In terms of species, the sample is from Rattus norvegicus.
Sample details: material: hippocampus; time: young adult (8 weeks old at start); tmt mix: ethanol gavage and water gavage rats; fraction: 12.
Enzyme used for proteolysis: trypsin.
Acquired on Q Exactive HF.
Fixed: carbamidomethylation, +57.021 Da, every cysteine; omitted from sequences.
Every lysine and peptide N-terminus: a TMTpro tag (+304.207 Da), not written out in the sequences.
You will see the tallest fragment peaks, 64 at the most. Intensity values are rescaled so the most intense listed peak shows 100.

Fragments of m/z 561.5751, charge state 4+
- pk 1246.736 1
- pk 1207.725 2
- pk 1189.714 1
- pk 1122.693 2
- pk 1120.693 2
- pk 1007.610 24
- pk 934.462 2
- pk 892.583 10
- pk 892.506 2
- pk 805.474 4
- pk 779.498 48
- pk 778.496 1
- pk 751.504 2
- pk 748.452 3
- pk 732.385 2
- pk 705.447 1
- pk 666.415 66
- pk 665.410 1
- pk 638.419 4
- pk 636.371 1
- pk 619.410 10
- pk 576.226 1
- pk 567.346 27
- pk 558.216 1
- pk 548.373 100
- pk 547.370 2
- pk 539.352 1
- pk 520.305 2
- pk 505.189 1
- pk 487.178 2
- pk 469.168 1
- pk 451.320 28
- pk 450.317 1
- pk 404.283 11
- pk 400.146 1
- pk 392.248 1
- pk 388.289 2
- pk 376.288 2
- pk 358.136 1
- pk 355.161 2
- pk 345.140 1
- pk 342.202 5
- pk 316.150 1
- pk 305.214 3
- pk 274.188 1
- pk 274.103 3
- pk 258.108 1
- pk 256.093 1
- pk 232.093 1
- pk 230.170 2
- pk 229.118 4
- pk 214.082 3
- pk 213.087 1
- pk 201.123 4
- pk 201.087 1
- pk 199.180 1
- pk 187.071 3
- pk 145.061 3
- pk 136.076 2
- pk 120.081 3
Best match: VYVIIDLSGSSGEAPK
Confidence: 0.99
Runners-up: nothing close
Modified residues: only the fixed ones
Chemical formula: C89[13C]14H169N19[15N]4O31
Monoisotopic mass: 2242.2706 Da
Precursor mass error: +0.3 ppm
Share of listed intensity explained: 91%
Cleavages seen: 14 of 15
Source protein: Protein kinase C epsilon type (Prkce, P09216)
Species: Rattus norvegicus
Precursor neutral mass: 2242.271 Da
Peak labels: {"451.320": "y1", "548.373": "y2", "619.410": "y3", "748.452": "y4", "805.474": "y5", "892.506": "y6", "404.283": "b1", "567.346": "b2", "666.415": "b3", "779.498": "b4", "892.583": "b5", "1007.610": "b6", "1120.693": "b7", "1207.725": "b8", "1189.714": "b8-H2O", "1246.736": "b9-H2O", "376.288": "a1", "539.352": "a2", "638.419": "a3", "751.504": "a4", "145.061": "int SG", "187.071": "int GE", "201.087": "int EA", "201.123": "int LS", "214.082": "int SGS-H2O", "229.118": "int ID", "232.093": "int SGS", "256.093": "int SGE-H2O", "258.108": "int GEA", "274.103": "int SGE", "316.150": "int DLS", "342.202": "int IID", "345.140": "int SGEA", "355.161": "int GEAP", "136.076": "immonium Y", "305.214": "intact tag"}